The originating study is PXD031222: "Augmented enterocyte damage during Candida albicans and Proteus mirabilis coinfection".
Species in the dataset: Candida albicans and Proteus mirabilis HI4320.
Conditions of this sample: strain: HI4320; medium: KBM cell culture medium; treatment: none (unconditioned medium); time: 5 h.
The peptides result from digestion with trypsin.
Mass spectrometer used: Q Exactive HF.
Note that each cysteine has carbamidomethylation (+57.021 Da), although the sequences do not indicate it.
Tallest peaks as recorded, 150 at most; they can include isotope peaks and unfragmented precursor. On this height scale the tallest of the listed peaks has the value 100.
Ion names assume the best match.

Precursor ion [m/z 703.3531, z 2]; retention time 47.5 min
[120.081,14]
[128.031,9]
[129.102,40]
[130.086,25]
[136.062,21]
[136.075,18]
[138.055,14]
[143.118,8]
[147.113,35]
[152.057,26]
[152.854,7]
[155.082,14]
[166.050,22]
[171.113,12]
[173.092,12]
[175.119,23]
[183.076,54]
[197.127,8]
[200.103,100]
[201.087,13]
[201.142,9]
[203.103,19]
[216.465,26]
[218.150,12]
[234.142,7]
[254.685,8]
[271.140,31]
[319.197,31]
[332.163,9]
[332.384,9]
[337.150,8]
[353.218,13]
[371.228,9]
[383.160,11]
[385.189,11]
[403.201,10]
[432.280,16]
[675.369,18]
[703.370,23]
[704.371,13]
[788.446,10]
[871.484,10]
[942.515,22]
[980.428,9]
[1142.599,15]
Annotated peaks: y1 (147.113), y2 (218.150), y3 (319.197), y4 (432.280), y6 (675.369), y7 (788.446), b2 (200.103), b3 (271.140), y1-H2O (129.102), y1-NH3 (130.086), y8-CH4SO (871.484), y11-CH4SO (1142.599), b2-NH3 (183.076), b4-NH3 (383.160), int TA-H2O (155.082), int TA (173.092), int AE (201.087), int AM[Oxidation]L (332.163)
Shortlist:
1. AQAEAM[Oxidation]LNELTAK | near certain
PTMs: oxidation on M6
Molecular formula: C58H100N16O22S
Monoisotopic mass: 1404.6919 Da
Error: -0.2 ppm
Intensity explained: 55%
Backbone bonds with an ion: 8 of 12
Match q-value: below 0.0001
Organism: Proteus mirabilis
Measured neutral mass: 1404.692 Da
Order taken from the database: A1-Q2, E4-M6, N8-E9